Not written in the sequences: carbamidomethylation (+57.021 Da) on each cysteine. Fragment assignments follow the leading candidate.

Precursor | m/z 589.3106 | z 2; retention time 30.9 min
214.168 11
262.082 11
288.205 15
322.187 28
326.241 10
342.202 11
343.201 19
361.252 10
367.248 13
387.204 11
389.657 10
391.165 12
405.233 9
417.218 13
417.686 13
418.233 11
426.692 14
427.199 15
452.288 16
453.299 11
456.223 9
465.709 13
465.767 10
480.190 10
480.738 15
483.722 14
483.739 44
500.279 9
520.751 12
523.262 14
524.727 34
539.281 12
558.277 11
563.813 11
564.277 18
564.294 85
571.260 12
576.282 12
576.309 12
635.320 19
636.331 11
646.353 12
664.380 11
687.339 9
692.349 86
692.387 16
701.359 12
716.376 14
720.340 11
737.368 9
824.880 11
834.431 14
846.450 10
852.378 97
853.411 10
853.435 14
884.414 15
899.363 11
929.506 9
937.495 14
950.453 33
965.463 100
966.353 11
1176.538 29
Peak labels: {"326.241": "b3+", "387.204": "int ILC", "417.218": "y4+", "426.692": "y8++", "564.294": "y5+", "635.320": "y6+", "692.349": "y7+", "852.378": "y8+", "965.463": "y9+"}
Assignment: VILCGAFGGQR - 99%
Share of listed intensity explained: 36%
Cleavages seen: 6 of 10
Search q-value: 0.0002
Source protein: Thiamine diphosphokinase (BruAb1_1741, Q57BC5)
Species: Brucella abortus

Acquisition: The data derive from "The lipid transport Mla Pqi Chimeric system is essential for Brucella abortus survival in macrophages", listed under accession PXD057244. In terms of species, the sample is from Brucella abortus. Experimental condition: material: cell lysate; extract: Strep-tag affinity pull-down of MpcA (MagStrep XT beads). The protease here was trypsin. Instrument of acquisition: timsTOF Pro.